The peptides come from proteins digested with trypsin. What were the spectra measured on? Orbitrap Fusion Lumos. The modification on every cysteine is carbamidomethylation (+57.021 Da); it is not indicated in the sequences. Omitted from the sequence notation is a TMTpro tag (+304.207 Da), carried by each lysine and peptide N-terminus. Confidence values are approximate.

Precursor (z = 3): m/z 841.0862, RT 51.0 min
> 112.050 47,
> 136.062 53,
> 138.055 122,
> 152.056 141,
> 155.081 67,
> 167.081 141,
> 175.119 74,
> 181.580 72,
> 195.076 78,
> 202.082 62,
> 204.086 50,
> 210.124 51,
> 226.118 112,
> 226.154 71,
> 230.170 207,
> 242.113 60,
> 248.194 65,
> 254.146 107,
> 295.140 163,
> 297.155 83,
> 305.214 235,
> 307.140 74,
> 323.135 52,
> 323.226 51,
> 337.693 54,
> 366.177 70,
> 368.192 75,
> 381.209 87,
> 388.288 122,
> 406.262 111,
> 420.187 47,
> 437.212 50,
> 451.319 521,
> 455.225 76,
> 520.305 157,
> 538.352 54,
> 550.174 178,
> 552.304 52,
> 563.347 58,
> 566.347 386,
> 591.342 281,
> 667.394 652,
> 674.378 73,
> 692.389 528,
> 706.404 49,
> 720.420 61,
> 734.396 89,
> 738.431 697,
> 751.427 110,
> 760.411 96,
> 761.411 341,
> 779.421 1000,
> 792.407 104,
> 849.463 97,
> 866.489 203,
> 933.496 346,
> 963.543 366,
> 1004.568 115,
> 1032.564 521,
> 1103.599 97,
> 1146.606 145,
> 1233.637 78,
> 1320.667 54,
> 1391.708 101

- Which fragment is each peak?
  155.081  internal PG
202.082  internal NS
226.118  internal PQ
242.113  internal SPG
297.155  internal PQA
305.214  tag ion
368.192  internal PGVN
406.262  b1+
451.319  y1+
455.225  internal PGVNS
520.305  b2+
552.304  y8-H3PO4++
563.347  a3+
566.347  y2+
591.342  b3+
667.394  y3+
674.378  b4-H2O+
692.389  b4+
720.420  y4-H2O+
738.431  y4+
751.427  a5+
761.411  b5-H2O+
779.421  b5+
849.463  y5-NH3+
866.489  y5+
933.496  b7+
963.543  y6+
1004.568  a8+
1032.564  b8+
1103.599  y8-H3PO4+
1146.606  b9+
1233.637  b10+
1320.667  b11+
1391.708  b12+

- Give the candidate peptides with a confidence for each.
  TNATSPGVNSSAS(ph)PQATDK - very high, 98%

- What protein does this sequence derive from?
  SLIT-ROBO Rho GTPase-activating protein 2 (Srgap2, Q91Z67), residues 1049 to 1067.

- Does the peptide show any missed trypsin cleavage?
  Missed sites: 0.